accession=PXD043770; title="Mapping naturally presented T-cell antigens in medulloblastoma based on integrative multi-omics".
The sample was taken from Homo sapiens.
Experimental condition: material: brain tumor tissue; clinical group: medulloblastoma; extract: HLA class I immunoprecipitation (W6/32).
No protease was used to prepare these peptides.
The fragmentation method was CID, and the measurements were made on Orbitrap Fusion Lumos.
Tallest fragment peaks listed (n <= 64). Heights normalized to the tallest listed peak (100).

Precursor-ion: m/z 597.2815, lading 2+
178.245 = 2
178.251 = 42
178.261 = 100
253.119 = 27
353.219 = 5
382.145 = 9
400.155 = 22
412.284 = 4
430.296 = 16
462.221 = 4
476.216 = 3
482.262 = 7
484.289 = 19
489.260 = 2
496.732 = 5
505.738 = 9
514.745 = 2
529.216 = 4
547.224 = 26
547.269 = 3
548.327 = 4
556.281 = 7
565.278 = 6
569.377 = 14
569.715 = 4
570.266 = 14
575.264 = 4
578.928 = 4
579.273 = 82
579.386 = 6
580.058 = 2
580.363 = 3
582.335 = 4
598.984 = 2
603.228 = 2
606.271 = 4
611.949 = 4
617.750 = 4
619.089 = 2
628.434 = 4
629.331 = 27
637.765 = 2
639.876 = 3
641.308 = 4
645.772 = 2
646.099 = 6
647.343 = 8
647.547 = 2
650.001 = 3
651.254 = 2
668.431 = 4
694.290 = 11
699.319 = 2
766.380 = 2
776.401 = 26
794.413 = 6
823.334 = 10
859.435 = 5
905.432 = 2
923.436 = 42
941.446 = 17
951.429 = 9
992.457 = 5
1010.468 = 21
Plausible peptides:
* ELKEFFM[+15.9949]SF	99%
Modified residues: oxidation on M7; Calculated monoisotopic mass: 1192.5474 Da; Intensity explained: 42%; Bond coverage: 7 of 8; Taxon: Homo sapiens; Order not shown by the fragments: E1-L2
Explained peaks: y2 at 253.119; y3 at 400.155; y4 at 547.224; y5 at 694.290; y6 at 823.334; y7 at 951.429; y7 2+ at 476.216; b5 at 647.343; b6 at 794.413; b7 at 941.446; b8 2+ at 514.745; y3-H2O at 382.145; y4-H2O at 529.216; b3-H2O at 353.219; b4-H2O at 482.262; b5-H2O at 629.331; b6-H2O at 776.401; b7-H2O at 923.436; b7-H2O 2+ at 462.221; b8-H2O at 1010.468; b8-H2O 2+ at 505.738